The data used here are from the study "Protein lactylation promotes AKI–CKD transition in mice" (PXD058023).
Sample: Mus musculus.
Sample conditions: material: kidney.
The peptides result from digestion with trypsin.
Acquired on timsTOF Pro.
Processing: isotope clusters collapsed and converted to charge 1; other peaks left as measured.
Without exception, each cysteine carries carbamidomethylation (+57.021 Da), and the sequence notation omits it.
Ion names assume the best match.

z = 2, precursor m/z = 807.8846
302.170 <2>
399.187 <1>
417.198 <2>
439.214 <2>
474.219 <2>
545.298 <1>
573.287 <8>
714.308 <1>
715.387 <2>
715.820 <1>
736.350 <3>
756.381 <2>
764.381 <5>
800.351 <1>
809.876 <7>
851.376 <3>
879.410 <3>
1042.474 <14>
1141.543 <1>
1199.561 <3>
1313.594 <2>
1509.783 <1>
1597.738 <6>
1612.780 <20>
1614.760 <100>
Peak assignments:
b2	302.17
b3-H2O	399.19
b3	417.20
y3	439.21
b4	474.22
b5	573.29
b6	736.35
y6	764.38
b7	851.38
y7	879.41
y8	1042.47
y9	1141.54
y11	1313.59
parent	1614.76
Suggested sequence: K(lac)TDGVYDPVEYEK
Probability: 0.75